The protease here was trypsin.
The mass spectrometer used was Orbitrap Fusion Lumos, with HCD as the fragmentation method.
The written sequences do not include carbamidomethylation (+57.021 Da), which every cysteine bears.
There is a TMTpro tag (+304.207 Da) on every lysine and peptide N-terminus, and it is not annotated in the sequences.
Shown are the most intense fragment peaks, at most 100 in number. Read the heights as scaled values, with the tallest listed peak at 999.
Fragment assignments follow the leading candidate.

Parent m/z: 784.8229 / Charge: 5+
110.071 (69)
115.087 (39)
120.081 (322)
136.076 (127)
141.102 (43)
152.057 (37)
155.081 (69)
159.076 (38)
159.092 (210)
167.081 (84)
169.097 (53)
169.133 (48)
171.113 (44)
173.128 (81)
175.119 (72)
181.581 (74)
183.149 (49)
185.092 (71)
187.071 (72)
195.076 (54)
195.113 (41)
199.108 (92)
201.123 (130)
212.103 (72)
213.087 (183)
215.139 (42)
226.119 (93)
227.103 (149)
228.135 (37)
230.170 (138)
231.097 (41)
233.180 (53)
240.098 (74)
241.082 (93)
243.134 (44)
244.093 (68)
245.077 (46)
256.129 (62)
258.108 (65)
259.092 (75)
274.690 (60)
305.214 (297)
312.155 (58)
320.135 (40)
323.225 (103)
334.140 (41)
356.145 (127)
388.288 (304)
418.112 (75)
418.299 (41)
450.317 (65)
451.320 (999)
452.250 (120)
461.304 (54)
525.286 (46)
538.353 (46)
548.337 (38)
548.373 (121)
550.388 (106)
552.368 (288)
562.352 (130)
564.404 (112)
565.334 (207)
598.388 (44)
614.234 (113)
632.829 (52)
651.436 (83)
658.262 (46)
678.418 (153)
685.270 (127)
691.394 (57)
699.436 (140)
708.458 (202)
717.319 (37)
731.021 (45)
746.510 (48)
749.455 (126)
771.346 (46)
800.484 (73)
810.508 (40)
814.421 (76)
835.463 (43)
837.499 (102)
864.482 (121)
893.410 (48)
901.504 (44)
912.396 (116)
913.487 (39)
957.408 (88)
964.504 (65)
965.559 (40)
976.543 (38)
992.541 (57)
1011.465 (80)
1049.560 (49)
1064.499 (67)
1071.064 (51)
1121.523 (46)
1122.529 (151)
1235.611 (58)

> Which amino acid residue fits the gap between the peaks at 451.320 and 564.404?
The interval measures 113.084 and matches leucine or isoleucine (L/I), residue mass 113.084.

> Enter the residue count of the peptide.
26 residues.

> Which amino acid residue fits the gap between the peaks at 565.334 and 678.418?
The step is 113.084; leucine or isoleucine (L/I) has residue mass 113.084 and matches it.

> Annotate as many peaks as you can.
159.092 imm(W) | 305.214 cleaved tag | 451.320 y1 | 452.250 b1 | 564.404 y2 | 565.334 b2 | 651.436 y3 | 678.418 b3 | 691.394 KEE internal | 708.458 y4 | 749.455 b4 | 800.484 b5-CH4SO | 835.463 SWKE internal | 837.499 y5 | 864.482 b5 | 965.559 y6 | 992.541 b6 | 1049.560 b7 | 1071.064 b13++

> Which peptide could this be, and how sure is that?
{"M[+15.9949]LLADQGQSWKEEVVTVETWQEGSLK": "99%"}

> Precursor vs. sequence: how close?
Calculated m/z: 784.8245; error: -2.0 ppm.

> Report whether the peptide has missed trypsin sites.
1, located after K11.